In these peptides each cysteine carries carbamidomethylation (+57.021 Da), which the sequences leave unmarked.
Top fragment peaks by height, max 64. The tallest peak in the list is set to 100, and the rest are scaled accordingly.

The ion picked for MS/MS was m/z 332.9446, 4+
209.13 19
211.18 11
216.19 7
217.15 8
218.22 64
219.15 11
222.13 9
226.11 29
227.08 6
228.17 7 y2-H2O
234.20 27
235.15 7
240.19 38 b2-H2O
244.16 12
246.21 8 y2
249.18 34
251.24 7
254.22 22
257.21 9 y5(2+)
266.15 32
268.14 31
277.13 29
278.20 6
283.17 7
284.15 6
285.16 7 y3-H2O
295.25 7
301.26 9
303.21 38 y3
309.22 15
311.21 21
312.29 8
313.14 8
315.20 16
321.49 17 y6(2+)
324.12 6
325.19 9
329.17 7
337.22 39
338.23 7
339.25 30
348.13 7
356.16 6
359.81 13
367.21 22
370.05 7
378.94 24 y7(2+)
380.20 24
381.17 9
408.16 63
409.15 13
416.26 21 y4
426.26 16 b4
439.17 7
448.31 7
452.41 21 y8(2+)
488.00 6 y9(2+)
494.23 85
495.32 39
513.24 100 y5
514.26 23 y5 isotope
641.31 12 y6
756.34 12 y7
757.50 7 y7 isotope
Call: EKPAFDKPLGVK
Match confidence: 99%
Modified residues: none; Molecular formula: C62H101N15O17; Error: -0.5 ppm; Explained intensity: 30%; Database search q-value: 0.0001; Protein: Pyruvate carboxylase (pyc, Q9KWU4); Location: 490-501; Organism: Bacillus subtilis; Precursor neutral mass: 1327.749 Da; Residues whose order the peaks leave open: E1-P3, V11-K12

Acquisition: The origin of the sample is Bacillus subtilis subsp. subtilis NCIB 3610 = ATCC 6051 = DSM 10. The proteins were cleaved with trypsin. The technique used to fragment the peptides was HCD. The fragment scans are low resolution (about ±0.5 m/z).